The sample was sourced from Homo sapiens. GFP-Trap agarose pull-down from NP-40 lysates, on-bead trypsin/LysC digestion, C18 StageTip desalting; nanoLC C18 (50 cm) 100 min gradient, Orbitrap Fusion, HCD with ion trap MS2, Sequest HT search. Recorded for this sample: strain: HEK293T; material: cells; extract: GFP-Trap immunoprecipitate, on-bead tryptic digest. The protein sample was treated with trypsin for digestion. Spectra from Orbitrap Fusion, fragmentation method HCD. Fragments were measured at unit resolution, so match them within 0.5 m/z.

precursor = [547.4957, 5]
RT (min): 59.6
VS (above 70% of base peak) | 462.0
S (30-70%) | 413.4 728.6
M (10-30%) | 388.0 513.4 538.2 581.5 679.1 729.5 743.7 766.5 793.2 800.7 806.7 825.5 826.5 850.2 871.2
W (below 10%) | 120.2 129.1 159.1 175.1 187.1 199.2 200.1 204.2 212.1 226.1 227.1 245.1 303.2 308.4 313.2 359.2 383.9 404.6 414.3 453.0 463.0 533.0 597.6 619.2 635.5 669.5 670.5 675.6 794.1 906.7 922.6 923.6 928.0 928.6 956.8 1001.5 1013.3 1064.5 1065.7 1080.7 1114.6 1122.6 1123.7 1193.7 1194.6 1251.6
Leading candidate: VSFGGHLRPELFDENLPPNTPLKR (0.99)
Formula: C124H193N35O35
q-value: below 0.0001
Source protein: Proliferation marker protein Ki-67 (MKI67, P46013)
Residues: 506-529
Neutral mass: 2732.442 Da
Stretches of unproven order: V1-S2, F3-E10, F12-E14, N15-L16, N19-T20, P21-L22
Fragment assignments: 175.1 -> y1+; 303.2 -> y2+; 513.4 -> y4+; 825.5 -> y7+; 413.4 -> y7++; 922.6 -> y8+; 462.0 -> y8++; 187.1 -> b2+; 1080.7 -> b10+; 1193.7 -> b11+; 597.6 -> b11++; 793.2 -> b14++; 906.7 -> b16++; 669.5 -> b18+++; 159.1 -> a2+; 728.6 -> y6+ or b13++; 850.2 -> b15++ or y22+++; 120.2 -> immonium F; 826.5 -> y7+ isotope; 1194.6 -> b11+ isotope